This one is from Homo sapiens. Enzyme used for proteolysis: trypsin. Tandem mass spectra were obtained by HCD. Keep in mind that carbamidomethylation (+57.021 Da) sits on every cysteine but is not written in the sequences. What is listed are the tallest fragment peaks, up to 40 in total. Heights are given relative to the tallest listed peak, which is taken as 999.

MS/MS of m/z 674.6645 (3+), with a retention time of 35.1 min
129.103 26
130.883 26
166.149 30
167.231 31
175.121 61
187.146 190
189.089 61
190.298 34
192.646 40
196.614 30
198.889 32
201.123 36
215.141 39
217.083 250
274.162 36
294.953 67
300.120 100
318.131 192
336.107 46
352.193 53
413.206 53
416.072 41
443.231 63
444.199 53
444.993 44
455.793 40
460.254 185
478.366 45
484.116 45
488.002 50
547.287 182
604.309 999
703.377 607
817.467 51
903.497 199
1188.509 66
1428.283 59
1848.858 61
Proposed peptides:
1) SETIQDTDTQSLVGSPSTR, strong
PTMs: none
Elemental formula: C81H136N24O36
Calculated mass: 2020.9549 Da
Error: +8.3 ppm
Share of listed intensity explained: 79%
Measured neutral mass: 2020.972 Da
Residues the ladder does not order: S1-E2, I4-Q10, S11-L12, P16-T18
Matched peaks: [(175.121, "y1"), (187.146, "int TI-CO"), (189.089, "a2"), (201.123, "int SL"), (215.141, "int TI"), (217.083, "b2"), (300.120, "b3-H2O"), (318.131, "b3"), (352.193, "y7^2"), (413.206, "b4-H2O"), (443.231, "y4-NH3"), (460.254, "y4"), (547.287, "y5"), (604.309, "y6"), (703.377, "y7"), (903.497, "y9"), (1188.509, "b11-H2O")]